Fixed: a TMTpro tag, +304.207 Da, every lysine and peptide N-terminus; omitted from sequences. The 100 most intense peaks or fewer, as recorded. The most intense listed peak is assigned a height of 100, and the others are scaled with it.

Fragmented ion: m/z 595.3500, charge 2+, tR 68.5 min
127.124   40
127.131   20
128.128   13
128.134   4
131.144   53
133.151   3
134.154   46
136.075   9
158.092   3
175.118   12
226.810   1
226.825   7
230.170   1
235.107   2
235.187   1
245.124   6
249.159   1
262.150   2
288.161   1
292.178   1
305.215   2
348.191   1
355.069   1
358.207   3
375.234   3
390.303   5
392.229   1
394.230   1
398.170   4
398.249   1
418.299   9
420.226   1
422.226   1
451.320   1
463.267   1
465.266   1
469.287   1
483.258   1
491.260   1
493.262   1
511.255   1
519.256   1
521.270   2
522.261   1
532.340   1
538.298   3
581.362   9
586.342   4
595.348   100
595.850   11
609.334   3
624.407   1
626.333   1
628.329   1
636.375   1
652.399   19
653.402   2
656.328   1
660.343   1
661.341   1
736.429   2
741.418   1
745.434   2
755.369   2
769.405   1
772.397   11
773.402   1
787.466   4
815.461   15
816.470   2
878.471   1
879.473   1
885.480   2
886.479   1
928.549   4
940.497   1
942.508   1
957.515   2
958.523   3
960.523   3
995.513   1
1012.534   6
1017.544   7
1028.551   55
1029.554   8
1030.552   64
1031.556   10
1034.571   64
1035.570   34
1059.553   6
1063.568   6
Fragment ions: 175.118 is y1; 262.150 is y2; 375.234 is y3; 538.298 is y4; 609.334 is y5; 772.397 is y6; 418.299 is b1; 581.362 is b2; 652.399 is b3; 815.461 is b4; 928.549 is b5; 158.092 is y1-NH3; 245.124 is y2-NH3; 358.207 is y3-NH3; 521.270 is y4-NH3; 755.369 is y6-NH3; 390.303 is a1; 624.407 is a3; 787.466 is a4; 586.342 is parent-H2O(2+); 595.348 is parent(2+); 348.191 is int(AYL); 398.170 is int(YAY); 511.255 is int(YAYL); 136.075 is immonium Y; 305.215 is cleaved tag; 127.124 is reporter ion; 127.131 is reporter ion; 128.128 is reporter ion; 128.134 is reporter ion; 131.144 is reporter ion; 133.151 is reporter ion; 134.154 is reporter ion; 595.850 is parent(2+) iso1; 653.402 is b3 iso1; 773.402 is y6 iso1; 816.470 is b4 iso1
Peptide: IYAYLSR (secure, 99%)
Modified residues: only the fixed ones
Elemental formula: C50[13C]7H89N11[15N]2O14
Calculated mass: 1188.6827 Da
Backbone bonds with an ion: 6 of 6
Stretches of unproven order: none

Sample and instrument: Proteins were subjected to digestion with trypsin. MS used: Orbitrap Fusion Lumos.